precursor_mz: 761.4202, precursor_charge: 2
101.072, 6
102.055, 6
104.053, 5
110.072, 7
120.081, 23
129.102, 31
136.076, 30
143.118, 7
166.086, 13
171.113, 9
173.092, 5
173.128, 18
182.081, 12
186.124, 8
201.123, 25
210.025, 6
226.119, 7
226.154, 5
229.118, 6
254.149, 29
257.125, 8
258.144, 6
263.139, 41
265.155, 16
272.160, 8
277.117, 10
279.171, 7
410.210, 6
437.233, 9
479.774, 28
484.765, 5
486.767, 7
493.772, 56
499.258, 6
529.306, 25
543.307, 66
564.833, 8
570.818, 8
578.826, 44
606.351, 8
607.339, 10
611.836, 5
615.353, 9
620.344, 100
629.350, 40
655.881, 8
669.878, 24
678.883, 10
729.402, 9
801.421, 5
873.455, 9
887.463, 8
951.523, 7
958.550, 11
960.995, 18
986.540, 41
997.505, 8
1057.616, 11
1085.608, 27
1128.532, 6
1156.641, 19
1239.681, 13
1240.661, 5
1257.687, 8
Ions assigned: 166.086 [y1] | 265.155 [y2] | 186.124 [b2] | 729.402 [b8] | 873.455 [b10] | 986.540 [b11] | 493.772 [b11^2] | 1085.608 [b12] | 1156.641 [b13] | 578.826 [b13^2] | 1257.687 [b14] | 629.350 [b14^2] | 678.883 [b15^2] | 226.119 [b3-NH3] | 484.765 [b11-H2O^2] | 1239.681 [b14-H2O] | 1240.661 [b14-NH3] | 620.344 [b14-H2O^2] | 669.878 [b15-H2O^2] | 958.550 [a11] | 1057.616 [a12] | 143.118 [internal-GI-CO] | 171.113 [internal-GI] | 173.092 [internal-AT] | 173.128 [internal-TV-CO] | 201.123 [internal-TV] | 254.149 [internal-VAT-H2O] | 258.144 [internal-SGI] | 272.160 [internal-VAT] | 120.081 [imm(F)]
Best match: GKGGRSSVSGIVATVF (prob. 98%)
Modifications: none; Formula: C66H112N20O21; Organism: Homo sapiens; Observed mass: 1520.826 Da; Order not shown by the fragments: G1-K2, G3-V8, S9-G10

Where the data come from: The biological material was derived from Homo sapiens. Sample conditions: material: prefrontal cortex, sarkosyl-insoluble filament extract; clinical group: FTLD-TDP type C; extract: sarkosyl-insoluble, chymotrypsin digest; fraction: 3. The sample was digested using chymotrypsin. The instrument in this experiment was Q Exactive Plus; ions were fragmented by HCD.